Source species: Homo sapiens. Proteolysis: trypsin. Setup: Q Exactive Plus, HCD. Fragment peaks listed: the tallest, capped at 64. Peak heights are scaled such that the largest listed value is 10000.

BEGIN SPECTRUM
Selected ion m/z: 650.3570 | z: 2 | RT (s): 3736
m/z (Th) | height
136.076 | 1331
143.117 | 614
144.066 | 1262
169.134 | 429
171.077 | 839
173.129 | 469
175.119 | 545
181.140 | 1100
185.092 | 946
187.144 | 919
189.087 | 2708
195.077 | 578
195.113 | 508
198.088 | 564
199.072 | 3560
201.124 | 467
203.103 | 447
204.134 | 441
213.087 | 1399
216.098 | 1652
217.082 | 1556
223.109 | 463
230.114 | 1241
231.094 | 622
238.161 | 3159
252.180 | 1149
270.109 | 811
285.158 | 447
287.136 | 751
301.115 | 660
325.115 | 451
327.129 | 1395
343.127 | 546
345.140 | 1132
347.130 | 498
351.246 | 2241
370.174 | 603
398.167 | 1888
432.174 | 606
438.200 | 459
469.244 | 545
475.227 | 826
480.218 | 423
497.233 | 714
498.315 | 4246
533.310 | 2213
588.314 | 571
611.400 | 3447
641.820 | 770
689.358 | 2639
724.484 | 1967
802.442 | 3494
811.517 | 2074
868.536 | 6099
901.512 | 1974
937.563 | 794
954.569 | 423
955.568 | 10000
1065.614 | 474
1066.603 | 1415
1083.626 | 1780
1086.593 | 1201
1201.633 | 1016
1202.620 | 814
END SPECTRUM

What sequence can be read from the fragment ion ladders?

In neutral form, the 2+ precursor at m/z 650.3570 has a mass of 1298.699 Da.

Start at 19.018 (water plus a proton) and follow the y series from the C-terminus:
y1 181.140: +162.122 = R(+6.02)
y2 238.161: +57.021 = G
y3 351.246: +113.085 = L/I
y4 498.315: +147.069 = F
y5 611.400: +113.085 = L/I
y6 724.484: +113.084 = L/I
y7 811.517: +87.033 = S
y8 868.536: +57.019 = G
y9 955.568: +87.032 = S
y10 1083.626: +128.058 = Q
Difference between MH+ and the last y ion: 216.08 = tentatively C + L/I, or D + T, or E + S, order unknown

b-ion ladder, read starting at the N-terminus, from a single proton (1.007):
b2 217.082: +216.075 = tentatively C + L/I, or D + T, or E + S, order unknown
b3 345.140: +128.058 = Q
b4 432.174: +87.034 = S

That gives [216.075]QSGSLLFLGR[Label:13C(6)]; these steps do not settle the rest. Read L as L or I.

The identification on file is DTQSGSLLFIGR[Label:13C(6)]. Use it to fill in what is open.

Gap 216.075 -> DT (216.075)
Total: 1298.693 Da calculated, 1298.699 Da from the precursor.

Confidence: 0.99
Peak annotations: 955.568 [y9] | 868.536 [y8] | 498.315 [y4] | 199.072 [b2-H2O] | 611.400 [y5] | 238.161 [y2] | 189.087 [a2] | 351.246 [y3] | 533.310 [y10-H2O++] | 811.517 [y7] | 724.484 [y6] | 1083.626 [y10] | 216.098 [int(QS)] | 217.082 [b2] | 1066.603 [y10-NH3] | 327.129 [b3-H2O] | 230.114 [int(TQ)] | 345.140 [b3] | 181.140 [y1] | 937.563 [y9-H2O] | 432.174 [b4] | 198.088 [int(QS-H2O)] | 1065.614 [y10-H2O] | 173.129 [int(SL-CO)] | 201.124 [int(SL)]